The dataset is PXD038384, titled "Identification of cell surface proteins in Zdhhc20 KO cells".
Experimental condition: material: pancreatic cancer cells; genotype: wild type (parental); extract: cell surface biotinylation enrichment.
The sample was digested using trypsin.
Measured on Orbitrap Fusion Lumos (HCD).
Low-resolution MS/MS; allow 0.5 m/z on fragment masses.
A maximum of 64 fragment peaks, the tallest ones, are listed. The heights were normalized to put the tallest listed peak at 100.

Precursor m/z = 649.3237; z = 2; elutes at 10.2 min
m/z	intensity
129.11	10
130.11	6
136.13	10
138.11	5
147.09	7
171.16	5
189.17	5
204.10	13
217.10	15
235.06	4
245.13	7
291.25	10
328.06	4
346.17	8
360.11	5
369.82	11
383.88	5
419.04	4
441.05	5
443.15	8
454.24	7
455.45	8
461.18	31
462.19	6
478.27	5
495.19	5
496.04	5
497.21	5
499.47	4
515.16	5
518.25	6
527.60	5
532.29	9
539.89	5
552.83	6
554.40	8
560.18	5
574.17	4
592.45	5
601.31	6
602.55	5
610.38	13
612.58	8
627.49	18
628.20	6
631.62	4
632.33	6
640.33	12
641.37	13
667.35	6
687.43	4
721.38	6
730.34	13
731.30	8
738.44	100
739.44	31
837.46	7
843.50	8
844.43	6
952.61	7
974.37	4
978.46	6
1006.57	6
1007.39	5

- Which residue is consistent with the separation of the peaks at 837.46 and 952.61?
  The separation is 115.15, consistent with aspartate (D) at residue mass 115.03.

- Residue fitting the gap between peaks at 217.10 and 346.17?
  The residue matching the gap of 129.07 is glutamate (E), residue mass 129.04.

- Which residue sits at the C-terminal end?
  K, lysine.

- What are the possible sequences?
  TDEDVPSGPPRK
Confidence: almost certain
Alternative assignments: none in contention

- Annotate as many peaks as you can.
  y1-H2O 129.11; y1 147.09; a2 189.17; b2 217.10; b3-H2O 328.06; b3 346.17; y7 2+ 369.82; b4-H2O 443.15; b4 461.18; b4 13C 462.19; a5 532.29; y5 554.40; b5 560.18; precursor-H2O 2+ 640.33; y6 641.37; y7-NH3 721.38; y7 738.44; y7 13C 739.44; y8 837.46; y9 952.61

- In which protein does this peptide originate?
  Receptor-type tyrosine-protein phosphatase delta (Ptprd, Q64487), residues 706 to 717 (other genes whose proteins hold it: 1).

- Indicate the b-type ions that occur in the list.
  b2, b3, b4 and b5.

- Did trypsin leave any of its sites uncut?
  1: after R11.